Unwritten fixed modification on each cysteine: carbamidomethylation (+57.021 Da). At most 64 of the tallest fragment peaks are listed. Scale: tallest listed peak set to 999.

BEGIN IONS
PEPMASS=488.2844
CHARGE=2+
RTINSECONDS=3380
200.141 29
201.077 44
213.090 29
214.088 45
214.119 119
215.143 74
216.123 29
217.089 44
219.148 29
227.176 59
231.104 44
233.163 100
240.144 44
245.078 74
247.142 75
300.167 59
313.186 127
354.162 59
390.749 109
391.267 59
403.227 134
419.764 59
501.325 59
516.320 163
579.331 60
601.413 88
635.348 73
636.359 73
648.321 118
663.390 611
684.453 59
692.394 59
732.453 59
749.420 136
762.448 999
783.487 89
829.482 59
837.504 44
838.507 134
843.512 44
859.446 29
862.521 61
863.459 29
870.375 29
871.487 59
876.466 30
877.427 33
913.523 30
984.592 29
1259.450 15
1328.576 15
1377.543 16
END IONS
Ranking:
1. NVVFIIDR | almost certain
Chemical formula: C45H74N12O12; Precursor error: -0.7 ppm; Intensity explained: 50%; Bonds covered: 4 of 7; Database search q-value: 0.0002; Neutral mass: 974.554 Da; Order taken from the database: N1-V2, I6-R8
Fragment assignments:
- y6+, 762.448
- y5+, 663.390
- y4+, 516.320
- y3+, 403.227
- b3+, 313.186
- b2+, 214.119
- int. VF, 247.142
- int. II, 227.176
- y7-H2O+, 843.512
- int. VF-CO, 219.148

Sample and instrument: Sample origin: Oncorhynchus mykiss. Recorded for this sample: material: posterior intestinal mucosa; treatment: Yersinia ruckeri biotype 2 (A7959-11) bath exposure; time: 3 days post exposure; extract: FASP tryptic digest. The proteins were cleaved with trypsin. The instrument was TripleTOF 5600.